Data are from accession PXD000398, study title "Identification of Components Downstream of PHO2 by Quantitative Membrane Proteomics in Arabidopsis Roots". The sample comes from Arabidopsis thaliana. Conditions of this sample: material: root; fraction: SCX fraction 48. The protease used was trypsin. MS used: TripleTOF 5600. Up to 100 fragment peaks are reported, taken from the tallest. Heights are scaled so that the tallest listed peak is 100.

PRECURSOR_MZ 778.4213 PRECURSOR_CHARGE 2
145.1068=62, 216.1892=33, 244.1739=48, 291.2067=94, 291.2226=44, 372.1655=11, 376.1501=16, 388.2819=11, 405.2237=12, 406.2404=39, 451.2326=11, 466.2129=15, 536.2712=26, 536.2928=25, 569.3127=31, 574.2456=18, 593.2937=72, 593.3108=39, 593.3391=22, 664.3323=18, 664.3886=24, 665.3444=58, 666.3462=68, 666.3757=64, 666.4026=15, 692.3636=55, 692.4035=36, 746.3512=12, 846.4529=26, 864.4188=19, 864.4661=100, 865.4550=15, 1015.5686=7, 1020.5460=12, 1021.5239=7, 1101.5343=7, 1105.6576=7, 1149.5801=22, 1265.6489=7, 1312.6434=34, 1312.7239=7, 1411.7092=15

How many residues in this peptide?
Residue count: 11.

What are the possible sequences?
  [+144.1021]-VYEGVPTPYDK[+144.1021]	99%

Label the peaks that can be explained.
b_1 244.1739
internal PYD 376.1501
y_2 406.2404
b_3 536.2928
y_3 569.3127
internal PTPYD 574.2456
b_4 593.3108
y_4 666.3462
b_5 692.3636
y_6-H2O 846.4529
y_6 864.4661
y_8 1020.5460
y_9 1149.5801
y_10 1312.6434

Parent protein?
Large ribosomal subunit protein uL13w (RPL13AD, Q9FKC0), residues 109 to 119; the same sequence is also encoded elsewhere (other genes: 1).

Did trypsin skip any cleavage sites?
No missed cleavages.